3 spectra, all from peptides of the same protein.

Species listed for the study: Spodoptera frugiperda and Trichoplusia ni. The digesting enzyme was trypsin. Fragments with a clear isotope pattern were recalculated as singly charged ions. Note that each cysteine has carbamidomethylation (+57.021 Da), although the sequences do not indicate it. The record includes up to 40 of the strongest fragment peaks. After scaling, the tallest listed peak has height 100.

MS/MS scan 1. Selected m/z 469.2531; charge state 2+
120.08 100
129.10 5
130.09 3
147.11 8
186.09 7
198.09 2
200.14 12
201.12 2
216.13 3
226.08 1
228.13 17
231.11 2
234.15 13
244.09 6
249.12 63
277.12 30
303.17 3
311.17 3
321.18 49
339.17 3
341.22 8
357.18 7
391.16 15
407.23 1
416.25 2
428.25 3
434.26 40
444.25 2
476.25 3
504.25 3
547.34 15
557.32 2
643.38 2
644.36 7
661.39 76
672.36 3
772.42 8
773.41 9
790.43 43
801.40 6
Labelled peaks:
* 147.11 = y1+
* 234.15 = y2+
* 321.18 = y3+
* 434.26 = y4+
* 547.34 = y5+
* 661.39 = y6+
* 790.43 = y7+
* 277.12 = b2+
* 391.16 = b3+
* 504.25 = b4+
* 129.10 = y1-H2O+
* 130.09 = y1-NH3+
* 216.13 = y2-H2O+
* 303.17 = y3-H2O+
* 416.25 = y4-H2O+
* 643.38 = y6-H2O+
* 644.36 = y6-NH3+
* 772.42 = y7-H2O+
* 773.41 = y7-NH3+
* 249.12 = a2+
* 476.25 = a4+
* 200.14 = internal NI-CO
* 201.12 = internal IS
* 226.08 = internal EN-H2O
* 228.13 = internal NI
* 244.09 = internal EN
* 339.17 = internal ENI-H2O
* 341.22 = internal NII
* 357.18 = internal ENI
* 428.25 = internal NIIS
* 120.08 = imm(F)
Ranking:
1. FENIISSK (99%)

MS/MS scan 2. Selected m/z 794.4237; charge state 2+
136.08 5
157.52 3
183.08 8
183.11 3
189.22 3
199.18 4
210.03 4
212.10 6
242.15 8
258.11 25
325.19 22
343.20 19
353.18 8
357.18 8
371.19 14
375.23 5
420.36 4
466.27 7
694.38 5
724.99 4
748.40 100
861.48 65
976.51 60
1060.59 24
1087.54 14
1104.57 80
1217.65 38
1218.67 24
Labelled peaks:
* 375.23 = y3+
* 748.40 = y6+
* 861.48 = y7+
* 976.51 = y8+
* 1104.57 = y9+
* 1217.65 = y10+
* 694.38 = y12++
* 258.11 = b3+
* 371.19 = b4+
* 1087.54 = y9-NH3+
* 183.08 = b2-H2O+
* 353.18 = b4-H2O+
* 466.27 = b5-H2O+
* 343.20 = a4+
* 242.15 = internal LQ
* 357.18 = internal LQD
Ranking:
1. EAGLLQDIPEFSLR (99%)

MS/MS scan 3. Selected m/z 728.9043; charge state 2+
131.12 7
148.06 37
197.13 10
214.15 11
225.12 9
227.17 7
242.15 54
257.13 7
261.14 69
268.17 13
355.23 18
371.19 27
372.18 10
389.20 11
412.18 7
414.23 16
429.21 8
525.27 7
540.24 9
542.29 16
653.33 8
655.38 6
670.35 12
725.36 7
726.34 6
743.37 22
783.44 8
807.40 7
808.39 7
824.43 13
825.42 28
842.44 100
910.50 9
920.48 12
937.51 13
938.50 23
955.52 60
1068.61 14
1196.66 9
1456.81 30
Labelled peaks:
* 148.06 = y1+
* 261.14 = y2+
* 389.20 = y3+
* 414.23 = b4+
* 542.29 = b5+
* 743.37 = b7+
* 842.44 = b8+
* 955.52 = b9+
* 1068.61 = b10+
* 1196.66 = b11+
* 371.19 = y3-H2O+
* 268.17 = b3-H2O+
* 525.27 = b5-NH3+
* 725.36 = b7-H2O+
* 726.34 = b7-NH3+
* 824.43 = b8-H2O+
* 825.42 = b8-NH3+
* 937.51 = b9-H2O+
* 938.50 = b9-NH3+
* 214.15 = internal LQ-CO
* 227.17 = internal LL
* 242.15 = internal LQ
* 257.13 = internal QQ
* 355.23 = internal LLQ
* 429.21 = internal QSNV
Ranking:
1. ATLQQSNVLLQLE (99%)

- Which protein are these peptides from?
  Heat shock 70 kDa protein 14 (LOC113505648, A0A7E5WVR9, Trichoplusia ni).

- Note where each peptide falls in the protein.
  FENIISSK (298-305), EAGLLQDIPEFSLR (369-382), ATLQQSNVLLQLE (460-472).

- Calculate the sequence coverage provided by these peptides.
  The peptides cover 35 of the 472 residues, i.e. 7%.